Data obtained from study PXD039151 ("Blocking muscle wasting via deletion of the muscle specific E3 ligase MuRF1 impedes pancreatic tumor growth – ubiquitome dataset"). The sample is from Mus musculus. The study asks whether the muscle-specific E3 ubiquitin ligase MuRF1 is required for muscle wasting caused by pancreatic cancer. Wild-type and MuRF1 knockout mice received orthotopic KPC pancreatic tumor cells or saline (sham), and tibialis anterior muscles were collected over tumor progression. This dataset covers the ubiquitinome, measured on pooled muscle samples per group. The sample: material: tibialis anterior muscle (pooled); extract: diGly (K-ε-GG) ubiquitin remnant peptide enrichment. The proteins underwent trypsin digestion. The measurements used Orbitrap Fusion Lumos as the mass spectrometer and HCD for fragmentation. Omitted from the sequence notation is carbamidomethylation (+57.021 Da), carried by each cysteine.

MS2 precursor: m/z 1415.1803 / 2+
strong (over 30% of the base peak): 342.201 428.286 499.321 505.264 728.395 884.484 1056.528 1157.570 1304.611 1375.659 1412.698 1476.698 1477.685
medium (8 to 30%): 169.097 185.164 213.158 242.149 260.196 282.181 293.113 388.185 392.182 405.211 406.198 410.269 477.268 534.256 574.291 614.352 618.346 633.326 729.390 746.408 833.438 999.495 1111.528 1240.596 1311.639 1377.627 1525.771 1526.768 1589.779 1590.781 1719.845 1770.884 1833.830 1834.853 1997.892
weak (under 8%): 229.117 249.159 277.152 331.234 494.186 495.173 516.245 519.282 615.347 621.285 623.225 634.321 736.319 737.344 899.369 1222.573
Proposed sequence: IVEYLQSYDEITAM[Oxidation]TGDGVNDAPALK
Reliability: firm
Modifications: oxidation on M14 | Elemental formula: C123H193N29O45S | Precursor error: +1.2 ppm | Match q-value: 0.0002 | Residues whose order the peaks leave open: I1-V2, G18-V19, L25-K26
Explained peaks: 260.196 y2, 331.234 y3, 428.286 y4, 499.321 y5, 614.352 y6, 728.395 y7, 884.484 y9, 999.495 y10, 1056.528 y11, 1157.570 y12, 1304.611 y13, 1375.659 y14, 1476.698 y15, 1589.779 y16, 1833.830 y18, 213.158 b2, 342.201 b3, 505.264 b4, 618.346 b5, 746.408 b6, 833.438 b7, 1111.528 b9, 1412.698 y15-CH4SO, 729.390 b6-NH3, 1222.573 b10-H2O, 185.164 a2, 477.268 a4, 169.097 int(AP), 229.117 int(VE), 242.149 int(LQ), 249.159 int(YL-CO), 277.152 int(YL), 282.181 int(PAL), 293.113 int(EY), 388.185 int(EYL-H2O), 392.182 int(VEY), 405.211 int(YLQ), 406.198 int(EYL), 494.186 int(QSYD), 495.173 int(SYDE), 534.256 int(EYLQ), 1590.781 y16 isotope